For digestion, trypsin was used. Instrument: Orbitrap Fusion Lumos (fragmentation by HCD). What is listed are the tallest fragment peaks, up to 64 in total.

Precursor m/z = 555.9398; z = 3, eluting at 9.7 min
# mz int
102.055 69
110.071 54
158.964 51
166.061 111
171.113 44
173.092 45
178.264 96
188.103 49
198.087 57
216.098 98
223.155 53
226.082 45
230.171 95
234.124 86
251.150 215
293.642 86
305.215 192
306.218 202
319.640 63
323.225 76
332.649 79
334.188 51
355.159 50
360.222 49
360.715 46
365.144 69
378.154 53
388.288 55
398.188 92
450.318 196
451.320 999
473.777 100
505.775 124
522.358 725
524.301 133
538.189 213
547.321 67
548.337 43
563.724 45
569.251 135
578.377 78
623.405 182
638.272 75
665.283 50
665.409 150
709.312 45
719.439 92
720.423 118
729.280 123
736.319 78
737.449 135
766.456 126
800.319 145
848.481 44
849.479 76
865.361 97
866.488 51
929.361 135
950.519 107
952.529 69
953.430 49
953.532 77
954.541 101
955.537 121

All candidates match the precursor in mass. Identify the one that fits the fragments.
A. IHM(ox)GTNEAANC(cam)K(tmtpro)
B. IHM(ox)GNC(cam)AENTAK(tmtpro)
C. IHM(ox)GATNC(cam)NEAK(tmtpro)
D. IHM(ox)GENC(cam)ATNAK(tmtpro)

B

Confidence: 0.99
Assigned peaks: 102.055 is Imm-E, 110.071 is Imm-H, 173.092 is int. TA, 188.103 is int. NT-CO, 198.087 is int. NT-H2O, 216.098 is int. NT, 223.155 is a2, 251.150 is b2, 305.215 is intact tag, 334.188 is b3-CH4SO, 360.222 is y4-H2O++, 360.715 is y4-NH3++, 365.144 is b6++, 398.188 is b3, 451.320 is y1, 522.358 is y2, 563.724 is b10-H2O++, 569.251 is b5, 623.405 is y3, 665.283 is b6-CH4SO, 719.439 is y4-H2O, 720.423 is y4-NH3, 729.280 is b6, 736.319 is b7-CH4SO, 737.449 is y4, 800.319 is b7, 848.481 is y5-H2O, 865.361 is b8-CH4SO, 866.488 is y5, 929.361 is b8